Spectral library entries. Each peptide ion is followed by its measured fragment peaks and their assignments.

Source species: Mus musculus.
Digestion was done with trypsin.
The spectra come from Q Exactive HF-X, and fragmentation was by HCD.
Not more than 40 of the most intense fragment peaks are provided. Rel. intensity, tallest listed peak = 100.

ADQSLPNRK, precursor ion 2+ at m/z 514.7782
74.061 Th, 4
84.045 Th, 12 (imm Q-NH3)
84.082 Th, 37 (imm K-NH3)
86.097 Th, 20 (imm L/I)
101.072 Th, 34 (imm Q)
110.072 Th, 38
129.103 Th, 71 (y1-H2O)
130.087 Th, 13 (y1-NH3)
147.113 Th, 22 (y1)
187.072 Th, 18 (b2)
214.895 Th, 10
226.155 Th, 19
239.114 Th, 14
240.135 Th, 7
244.094 Th, 8
257.659 Th, 6 (y4++)
315.131 Th, 11 (b3)
315.203 Th, 9
355.200 Th, 12
384.151 Th, 17 (b4-H2O)
385.731 Th, 10
386.216 Th, 29
408.741 Th, 16
412.741 Th, 15 (y7-H2O++)
413.234 Th, 29 (y7-NH3++)
469.216 Th, 100
472.568 Th, 77
472.903 Th, 42
509.593 Th, 39
509.925 Th, 25
627.395 Th, 17 (y5)
642.356 Th, 9
673.398 Th, 4
694.345 Th, 5
714.427 Th, 32 (y6)
728.326 Th, 9
770.454 Th, 32
825.460 Th, 5 (y7-NH3)
842.492 Th, 6 (y7)
899.490 Th, 12
Est. probability: 99%

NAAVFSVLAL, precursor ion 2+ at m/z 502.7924
72.082 Th, 10 (imm V)
73.047 Th, 5
86.061 Th, 16
86.097 Th, 45 (imm L/I)
89.060 Th, 4
91.058 Th, 7
132.102 Th, 20 (y1)
133.086 Th, 5
149.045 Th, 27
158.092 Th, 5 (a2)
167.056 Th, 49
186.088 Th, 7 (b2)
203.140 Th, 15 (y2)
221.084 Th, 5
239.095 Th, 15
257.126 Th, 9 (b3)
281.051 Th, 17
299.062 Th, 100
316.164 Th, 2
341.020 Th, 3
344.978 Th, 23
354.179 Th, 2
356.193 Th, 7 (b4)
359.029 Th, 17
401.732 Th, 2
408.191 Th, 2
408.502 Th, 2
415.037 Th, 36
425.217 Th, 7
494.819 Th, 2
507.256 Th, 2
524.282 Th, 5
555.253 Th, 2
566.314 Th, 1
572.273 Th, 2
671.349 Th, 3 (b7-H2O)
689.370 Th, 2 (b7)
973.274 Th, 2
Est. probability: 99%